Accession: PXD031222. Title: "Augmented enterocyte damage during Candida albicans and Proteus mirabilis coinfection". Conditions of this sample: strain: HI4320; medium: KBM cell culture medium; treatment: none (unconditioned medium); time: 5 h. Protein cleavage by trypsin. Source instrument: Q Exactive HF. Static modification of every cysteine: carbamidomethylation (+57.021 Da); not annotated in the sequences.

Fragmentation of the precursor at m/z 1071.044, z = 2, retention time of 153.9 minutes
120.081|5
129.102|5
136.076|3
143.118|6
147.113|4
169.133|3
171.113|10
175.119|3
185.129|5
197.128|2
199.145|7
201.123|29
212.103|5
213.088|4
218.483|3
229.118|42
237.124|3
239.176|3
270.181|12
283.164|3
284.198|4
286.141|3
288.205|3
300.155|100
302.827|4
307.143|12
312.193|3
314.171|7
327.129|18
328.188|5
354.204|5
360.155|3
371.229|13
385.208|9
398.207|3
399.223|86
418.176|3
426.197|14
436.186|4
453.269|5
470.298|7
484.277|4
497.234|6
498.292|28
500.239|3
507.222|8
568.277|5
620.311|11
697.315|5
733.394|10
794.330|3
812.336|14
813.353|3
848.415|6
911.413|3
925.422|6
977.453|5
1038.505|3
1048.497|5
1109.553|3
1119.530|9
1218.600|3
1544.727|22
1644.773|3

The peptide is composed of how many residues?
It contains 20 residues.

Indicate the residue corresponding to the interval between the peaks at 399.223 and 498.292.
They sit 99.069 apart, and that matches valine (V) (residue mass 99.068).

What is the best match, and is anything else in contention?
DIAVVVPNDVAAEDILAECK
Confidence: 0.99
Close rivals: none close

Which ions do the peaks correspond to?
147.11 y1 +K | 307.14 y2 +C | 436.19 y3 +E | 507.22 y4 +A | 620.31 y5 +L | 733.39 y6 +I | 848.42 y7 +D | 977.45 y8 +E | 1048.50 y9 +A | 1119.53 y10 +A | 1218.60 y11 +V | 1544.73 y14 +PND | 229.12 b2 +DI | 300.16 b3 +A | 399.22 b4 +V | 498.29 b5 +V | 129.10 y1-H2O | 418.18 y3-H2O | 201.12 a2 | 371.23 a4 | 470.30 a5 | 143.12 AV-CO internal | 169.13 VP-CO internal | 171.11 AV internal | 185.13 IA internal | 197.13 VP internal | 199.15 VV internal | 212.10 PN internal | 270.18 AVV internal | 284.20 IAV internal | 286.14 DVA internal | 314.17 LAE internal | 327.13 PND internal | 426.20 VPND internal | 497.23 PNDVA internal

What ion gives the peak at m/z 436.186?
The ion at m/z 436.186 is y3, corresponding to the last 3 residues (ECK), charge 1+.

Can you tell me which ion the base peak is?
The m/z 300.155 peak is b3, meaning the first 3 residues (DIA), charge 1+.

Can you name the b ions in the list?
b2, b3, b4 and b5.